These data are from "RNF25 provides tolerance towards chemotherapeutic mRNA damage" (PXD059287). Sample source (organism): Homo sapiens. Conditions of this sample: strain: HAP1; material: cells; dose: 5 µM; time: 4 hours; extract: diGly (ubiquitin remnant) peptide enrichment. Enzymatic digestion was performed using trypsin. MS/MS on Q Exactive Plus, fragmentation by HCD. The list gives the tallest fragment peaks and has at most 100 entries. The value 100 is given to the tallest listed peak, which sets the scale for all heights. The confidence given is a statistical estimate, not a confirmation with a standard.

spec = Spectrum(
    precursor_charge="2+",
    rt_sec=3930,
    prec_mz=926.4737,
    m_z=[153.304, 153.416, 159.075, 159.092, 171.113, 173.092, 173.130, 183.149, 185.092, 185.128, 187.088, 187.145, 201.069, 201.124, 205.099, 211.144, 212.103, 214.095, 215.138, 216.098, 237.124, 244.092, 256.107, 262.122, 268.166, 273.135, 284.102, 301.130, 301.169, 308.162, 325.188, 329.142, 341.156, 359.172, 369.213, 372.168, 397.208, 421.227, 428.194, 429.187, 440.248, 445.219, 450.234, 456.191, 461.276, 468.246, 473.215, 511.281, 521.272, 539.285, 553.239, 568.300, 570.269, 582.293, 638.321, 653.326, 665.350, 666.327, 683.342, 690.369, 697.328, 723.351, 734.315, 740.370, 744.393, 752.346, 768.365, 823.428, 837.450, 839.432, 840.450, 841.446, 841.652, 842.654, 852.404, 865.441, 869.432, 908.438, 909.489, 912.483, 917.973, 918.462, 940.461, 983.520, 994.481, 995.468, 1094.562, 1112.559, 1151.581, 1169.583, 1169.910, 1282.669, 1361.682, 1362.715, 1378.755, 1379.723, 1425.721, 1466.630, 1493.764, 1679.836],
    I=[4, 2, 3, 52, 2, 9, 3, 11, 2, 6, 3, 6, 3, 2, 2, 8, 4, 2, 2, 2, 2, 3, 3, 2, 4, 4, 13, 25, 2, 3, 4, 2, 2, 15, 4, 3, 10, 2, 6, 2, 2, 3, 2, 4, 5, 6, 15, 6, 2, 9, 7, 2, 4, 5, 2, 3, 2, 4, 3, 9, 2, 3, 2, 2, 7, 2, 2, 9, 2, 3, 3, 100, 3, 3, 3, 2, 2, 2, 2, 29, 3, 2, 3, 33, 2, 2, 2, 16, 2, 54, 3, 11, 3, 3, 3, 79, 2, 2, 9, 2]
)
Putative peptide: TAWNPLGEAAPPGELYR(+10.01), 99%
Modified residues: a heavy SILAC label on R17 | Error: +7.4 ppm | Matched intensity: 77% | Bonds covered: 12 of 16 | Protein: HIRA-interacting protein 3 (HIRIP3, Q9BW71) | Protein positions: 509-525 | Order not shown by the fragments: T1-A2, P12-E14, L15-Y16
Ions assigned: 159.09 is immonium W, 171.11 is int(LG), 173.09 is b2, 183.15 is int(PL-CO), 185.13 is y1, 211.14 is int(PL), 212.10 is int(NP), 268.17 is int(PLG), 273.14 is int(WN-CO), 301.13 is int(WN), 325.19 is int(NPL), 359.17 is b3, 372.17 is int(AWN), 397.21 is int(PLGE), 445.22 is a4, 456.19 is b4-NH3, 461.28 is y3, 468.25 is int(PLGEA), 473.22 is b4, 539.29 is int(PLGEAA), 553.24 is b5-NH3, 570.27 is b5, 666.33 is b6-NH3, 690.37 is y13 2+, 723.35 is b7-NH3, 740.37 is b7, 744.39 is y6, 823.43 is y7-H2O, 841.45 is y7, 912.48 is y8, 940.46 is b9, 983.52 is y9, 1094.56 is y10-H2O, 1112.56 is y10, 1151.58 is y11-H2O, 1169.58 is y11, 1282.67 is y12, 1379.72 is y13, 1493.76 is y14, 1679.84 is y15